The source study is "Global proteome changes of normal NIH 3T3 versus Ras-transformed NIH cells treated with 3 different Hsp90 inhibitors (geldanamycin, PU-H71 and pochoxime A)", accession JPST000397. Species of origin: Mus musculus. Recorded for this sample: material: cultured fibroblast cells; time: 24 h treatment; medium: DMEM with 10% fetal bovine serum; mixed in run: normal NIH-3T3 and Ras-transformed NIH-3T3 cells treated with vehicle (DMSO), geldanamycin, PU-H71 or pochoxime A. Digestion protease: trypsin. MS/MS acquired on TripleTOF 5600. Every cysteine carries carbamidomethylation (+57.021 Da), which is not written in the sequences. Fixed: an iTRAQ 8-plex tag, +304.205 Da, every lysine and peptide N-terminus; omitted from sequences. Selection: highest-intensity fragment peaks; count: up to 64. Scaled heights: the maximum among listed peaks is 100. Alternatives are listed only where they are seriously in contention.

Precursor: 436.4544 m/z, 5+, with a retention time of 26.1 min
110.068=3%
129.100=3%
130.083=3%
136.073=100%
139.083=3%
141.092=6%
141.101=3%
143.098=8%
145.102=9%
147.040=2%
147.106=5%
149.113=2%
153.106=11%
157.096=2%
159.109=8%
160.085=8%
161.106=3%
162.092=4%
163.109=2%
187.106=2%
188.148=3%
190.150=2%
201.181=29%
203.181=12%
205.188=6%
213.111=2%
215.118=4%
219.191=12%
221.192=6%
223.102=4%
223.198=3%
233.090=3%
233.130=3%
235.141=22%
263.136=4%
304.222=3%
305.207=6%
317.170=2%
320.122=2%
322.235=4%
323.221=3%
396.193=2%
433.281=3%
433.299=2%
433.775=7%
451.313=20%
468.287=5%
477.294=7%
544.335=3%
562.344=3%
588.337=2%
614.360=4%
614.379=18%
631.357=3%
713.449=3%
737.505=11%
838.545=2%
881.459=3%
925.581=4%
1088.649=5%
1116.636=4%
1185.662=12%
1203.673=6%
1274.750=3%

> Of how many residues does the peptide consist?
The peptide has 10 residues.

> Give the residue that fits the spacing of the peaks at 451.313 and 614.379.
Here the gap is 163.066, a match for tyrosine (Y) with its residue mass of 163.063.

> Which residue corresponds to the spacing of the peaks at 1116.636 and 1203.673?
A difference of 87.037 is observed; it matches serine (S), residue mass 87.032.

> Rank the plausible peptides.
KESYSVYVYK
P(correct): 0.99

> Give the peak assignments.
136.073 -> Y immonium | 187.106 -> internal SV | 235.141 -> internal VY-CO | 263.136 -> internal VY | 433.775 -> b2²⁺ | 451.313 -> y1 | 468.287 -> b3-H2O²⁺ | 477.294 -> b3²⁺ | 614.379 -> y2 | 713.449 -> y3 | 737.505 -> b1 | 838.545 -> a2 | 925.581 -> a3 | 1088.649 -> a4 | 1116.636 -> b4 | 1185.662 -> b5-H2O | 1203.673 -> b5

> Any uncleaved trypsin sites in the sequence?
1, located after K1.

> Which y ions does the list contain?
y1, y2 and y3.